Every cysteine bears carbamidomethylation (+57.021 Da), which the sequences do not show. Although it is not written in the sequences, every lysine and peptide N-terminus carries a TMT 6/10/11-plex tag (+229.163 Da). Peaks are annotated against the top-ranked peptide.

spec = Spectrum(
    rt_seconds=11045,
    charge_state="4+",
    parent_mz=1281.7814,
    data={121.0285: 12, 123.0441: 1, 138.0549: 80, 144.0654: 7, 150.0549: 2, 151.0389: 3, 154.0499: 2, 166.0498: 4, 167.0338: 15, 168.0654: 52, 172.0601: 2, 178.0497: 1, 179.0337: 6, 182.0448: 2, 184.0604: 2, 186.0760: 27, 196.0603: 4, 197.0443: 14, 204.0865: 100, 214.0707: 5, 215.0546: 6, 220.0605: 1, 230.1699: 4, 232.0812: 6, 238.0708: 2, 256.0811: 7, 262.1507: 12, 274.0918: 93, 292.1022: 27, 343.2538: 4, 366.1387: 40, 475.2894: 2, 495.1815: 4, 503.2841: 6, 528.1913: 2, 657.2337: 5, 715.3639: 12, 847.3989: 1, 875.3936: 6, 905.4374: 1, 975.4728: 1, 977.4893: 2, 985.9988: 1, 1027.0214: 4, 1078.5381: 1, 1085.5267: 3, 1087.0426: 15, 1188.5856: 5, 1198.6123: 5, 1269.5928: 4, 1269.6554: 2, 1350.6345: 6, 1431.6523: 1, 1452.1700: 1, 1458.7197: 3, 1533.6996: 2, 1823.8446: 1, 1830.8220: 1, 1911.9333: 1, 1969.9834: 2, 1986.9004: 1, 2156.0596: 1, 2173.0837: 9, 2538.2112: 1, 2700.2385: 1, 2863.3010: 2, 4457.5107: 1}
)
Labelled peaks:
* 262.1507 = y2 +SR
* 343.2538 = b1 +L
* 503.2841 = b2 +C
* 715.3639 = b4 +PD
* 875.3936 = b5 +C
* 1085.5267 = b7 +PL
* 1198.6123 = b8 +L
* 1269.6554 = b9 +A
* 475.2894 = a2
* 847.3989 = a5
* 138.0549 = ox HexNAc fragment
* 144.0654 = ox HexNAc fragment
* 168.0654 = ox HexNAc-2H2O
* 186.0760 = ox HexNAc-H2O
* 204.0865 = ox HexNAc
* 274.0918 = ox NeuAc-H2O
* 292.1022 = ox NeuAc
* 366.1387 = ox HexHexNAc
* 528.1913 = ox Hex2HexNAc
* 657.2337 = ox HexHexNAcNeuAc
* 1087.0426 = Y1(2+)
* 1188.5856 = Y2(2+)
* 1350.6345 = Y4(2+)
* 1431.6523 = Y5(2+)
* 2173.0837 = Y1
* 2538.2112 = Y3
* 230.1699 = tag ion
What it could be:
#1 LCPDCPLLAPLN[+3152.0955]DSR via the M+2 peak: 90%
Chemical formula: C201[13C]4H334N31[15N]O113S2
Bond coverage: 8 of 14
Protein match: Alpha-2-HS-glycoprotein (AHSG, P12763)
Residues: 145-159
Taxon: Bos taurus
Measured neutral mass: 5123.096 Da (M+2 peak)
Order taken from the database: P3-D4, P6-L7, P10-D13, S14-R15

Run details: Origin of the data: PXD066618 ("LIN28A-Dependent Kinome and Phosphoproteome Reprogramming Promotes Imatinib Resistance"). Taxon: Homo sapiens. Experimental condition: material: cells; medium: IMDM with GlutaMAX and 10% fetal bovine serum; extract: pSer/pThr phosphopeptides (Ti4+-IMAC). Enzyme used for proteolysis: trypsin. Note that the data were acquired on Q Exactive Plus with HCD fragmentation.